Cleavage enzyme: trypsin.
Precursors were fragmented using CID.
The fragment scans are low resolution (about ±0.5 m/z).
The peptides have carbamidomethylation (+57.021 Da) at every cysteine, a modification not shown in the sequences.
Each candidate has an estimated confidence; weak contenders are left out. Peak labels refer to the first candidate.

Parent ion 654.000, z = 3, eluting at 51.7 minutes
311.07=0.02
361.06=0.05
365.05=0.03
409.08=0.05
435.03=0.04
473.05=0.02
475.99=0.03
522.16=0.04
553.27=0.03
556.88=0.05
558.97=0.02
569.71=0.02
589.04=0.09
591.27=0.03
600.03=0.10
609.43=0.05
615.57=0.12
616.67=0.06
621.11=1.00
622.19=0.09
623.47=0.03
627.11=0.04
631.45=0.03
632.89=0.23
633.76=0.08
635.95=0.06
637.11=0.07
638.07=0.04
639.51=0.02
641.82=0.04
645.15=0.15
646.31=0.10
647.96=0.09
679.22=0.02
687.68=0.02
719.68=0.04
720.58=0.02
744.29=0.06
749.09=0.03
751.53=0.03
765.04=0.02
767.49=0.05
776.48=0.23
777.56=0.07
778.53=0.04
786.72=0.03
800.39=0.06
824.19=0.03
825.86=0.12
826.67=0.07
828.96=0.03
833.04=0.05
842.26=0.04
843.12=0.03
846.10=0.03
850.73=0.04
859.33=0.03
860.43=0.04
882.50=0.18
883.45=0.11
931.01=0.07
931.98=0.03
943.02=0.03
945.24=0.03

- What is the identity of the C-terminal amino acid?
  K = lysine.

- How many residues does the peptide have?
  The peptide has 17 residues.

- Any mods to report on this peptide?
  Yes. Reportable: oxidation on M6.

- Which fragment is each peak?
  589.04  y15+++ or y10++
591.27  y5
621.11  y16+++
647.96  prec-H2O+++
776.48  y13++
825.86  y14++
882.50  y15++

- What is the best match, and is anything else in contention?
  #1 VPLVLM[Oxidation]NSFNTHDDTLK, 99%

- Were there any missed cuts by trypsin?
  Missed cleavages: none.

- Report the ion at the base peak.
  The peak at m/z 621.11 is the ion y16+++, which here means the last 16 residues (PLVLMNSFNTHDDTLK), charge 3+.